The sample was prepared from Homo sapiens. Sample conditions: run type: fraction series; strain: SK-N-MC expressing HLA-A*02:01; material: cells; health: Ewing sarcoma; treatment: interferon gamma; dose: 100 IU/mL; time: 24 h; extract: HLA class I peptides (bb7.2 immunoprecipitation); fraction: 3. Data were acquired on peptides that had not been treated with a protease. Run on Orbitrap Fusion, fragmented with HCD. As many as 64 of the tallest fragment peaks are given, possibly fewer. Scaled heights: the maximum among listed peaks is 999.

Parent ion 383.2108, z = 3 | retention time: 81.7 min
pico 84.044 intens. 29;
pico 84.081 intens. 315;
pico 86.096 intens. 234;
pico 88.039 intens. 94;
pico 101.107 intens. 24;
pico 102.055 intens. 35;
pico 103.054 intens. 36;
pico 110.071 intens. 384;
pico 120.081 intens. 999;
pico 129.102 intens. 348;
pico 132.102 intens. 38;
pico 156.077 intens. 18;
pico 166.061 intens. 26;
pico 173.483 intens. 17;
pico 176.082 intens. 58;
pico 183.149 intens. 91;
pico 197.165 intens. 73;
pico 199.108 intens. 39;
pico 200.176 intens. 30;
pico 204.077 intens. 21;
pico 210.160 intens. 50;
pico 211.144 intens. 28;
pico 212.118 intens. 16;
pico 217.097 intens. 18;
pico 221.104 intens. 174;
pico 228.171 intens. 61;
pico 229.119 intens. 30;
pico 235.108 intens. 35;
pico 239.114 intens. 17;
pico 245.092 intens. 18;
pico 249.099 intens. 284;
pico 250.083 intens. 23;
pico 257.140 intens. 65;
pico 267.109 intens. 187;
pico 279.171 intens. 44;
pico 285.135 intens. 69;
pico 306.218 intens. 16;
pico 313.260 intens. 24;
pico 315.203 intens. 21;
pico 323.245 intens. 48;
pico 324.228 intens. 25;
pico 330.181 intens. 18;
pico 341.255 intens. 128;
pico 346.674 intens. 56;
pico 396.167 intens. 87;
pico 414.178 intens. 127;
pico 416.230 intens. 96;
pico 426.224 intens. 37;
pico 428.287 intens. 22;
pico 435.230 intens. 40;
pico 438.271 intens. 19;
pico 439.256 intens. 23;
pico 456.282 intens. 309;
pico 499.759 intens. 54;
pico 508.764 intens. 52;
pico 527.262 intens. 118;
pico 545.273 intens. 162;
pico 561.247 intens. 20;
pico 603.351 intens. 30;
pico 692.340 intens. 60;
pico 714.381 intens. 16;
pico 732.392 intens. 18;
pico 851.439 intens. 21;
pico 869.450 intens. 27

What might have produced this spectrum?
#1 KVLDFEHFL: 0.99

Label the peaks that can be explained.
120.081,F immonium
110.071,H immonium
84.081,K-NH3 immonium
456.282,b4
249.099,int(EH-H2O)
86.096,L/I immonium
267.109,int(EH)
545.273,y4
341.255,b3
414.178,int(FEH)
527.262,y4-H2O
416.230,y3
88.039,D immonium
396.167,int(FEH-H2O)
285.135,int(HF)
257.140,int(HF-CO)
228.171,b2
692.340,y5
346.674,y5(2+)
499.759,b8-H2O(2+)
508.764,b8(2+)
210.160,b2-H2O
323.245,b3-H2O
279.171,y2
435.230,b7(2+)
132.102,y1
426.224,b7-H2O(2+)
102.055,E immonium
200.176,a2
229.119,int(LD)
603.351,b5
84.044,E-H2O immonium
211.144,b2-NH3
869.450,b7
324.228,b3-NH3
101.107,a1
313.260,a3
439.256,b4-NH3
428.287,a4
851.439,b7-H2O
561.247,int(FEHF)
438.271,b4-H2O
732.392,b6
239.114,int(EH-CO)
714.381,b6-H2O

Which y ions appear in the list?
y1, y2, y3, y4 and y5.

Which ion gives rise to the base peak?
The peak at m/z 120.081 is the ion F immonium, which here means the immonium ion of phenylalanine.

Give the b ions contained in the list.
b2, b3, b4, b5, b6, b7 and b8.